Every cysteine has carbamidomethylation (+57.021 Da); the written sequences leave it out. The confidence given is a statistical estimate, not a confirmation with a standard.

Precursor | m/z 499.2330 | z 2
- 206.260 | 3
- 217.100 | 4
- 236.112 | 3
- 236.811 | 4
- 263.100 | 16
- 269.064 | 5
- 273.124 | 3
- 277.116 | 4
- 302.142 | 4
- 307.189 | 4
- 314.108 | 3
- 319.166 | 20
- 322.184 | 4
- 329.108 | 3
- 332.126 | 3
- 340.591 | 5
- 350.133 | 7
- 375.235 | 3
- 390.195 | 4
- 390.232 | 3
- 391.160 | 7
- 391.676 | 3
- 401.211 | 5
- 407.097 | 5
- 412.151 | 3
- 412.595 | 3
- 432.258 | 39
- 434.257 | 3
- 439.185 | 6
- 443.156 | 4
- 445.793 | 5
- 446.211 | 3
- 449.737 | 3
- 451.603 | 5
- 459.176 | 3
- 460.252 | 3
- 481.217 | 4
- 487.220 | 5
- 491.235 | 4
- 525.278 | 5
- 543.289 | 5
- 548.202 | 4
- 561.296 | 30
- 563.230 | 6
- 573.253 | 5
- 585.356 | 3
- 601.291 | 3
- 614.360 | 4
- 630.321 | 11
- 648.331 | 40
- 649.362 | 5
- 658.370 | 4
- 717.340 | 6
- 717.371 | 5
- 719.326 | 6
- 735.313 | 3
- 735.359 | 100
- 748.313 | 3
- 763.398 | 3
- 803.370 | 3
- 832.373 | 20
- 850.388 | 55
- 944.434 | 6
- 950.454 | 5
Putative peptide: FDSSEISGR (confidence 99%)
Theoretical neutral mass: 996.4512 Da | Explained intensity: 65% | Bonds covered: 6 of 8 | Protein: 2-polyprenyl-6-methoxyphenol hydroxylase (CCNA_00106, A0A0H3C4H9) | Organism: Caulobacter vibrioides | Measured neutral mass: 996.451 Da | Order not shown by the fragments: S7-R9
Marked peaks:
y(7)	735.359
y(8)	850.388
y(6)	648.331
y(4)	432.258
y(5)	561.296
y(3)	319.166
y(8)-H2O	832.373
b(2)	263.100
y(6)-H2O	630.321
b(3)	350.133
y(7)-H2O	717.340
y(5)-H2O	543.289
y(3)-NH3	302.142
b(5)-H2O	548.202
b(3)-H2O	332.126
b(7)-H2O	748.313

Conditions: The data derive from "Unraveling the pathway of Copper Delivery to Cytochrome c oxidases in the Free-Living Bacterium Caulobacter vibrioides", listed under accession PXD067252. Organism of origin: Caulobacter vibrioides NA1000. Experimental condition: strain: NA1000; material: whole cells. Proteolysis: trypsin. Data were collected on timsTOF Pro.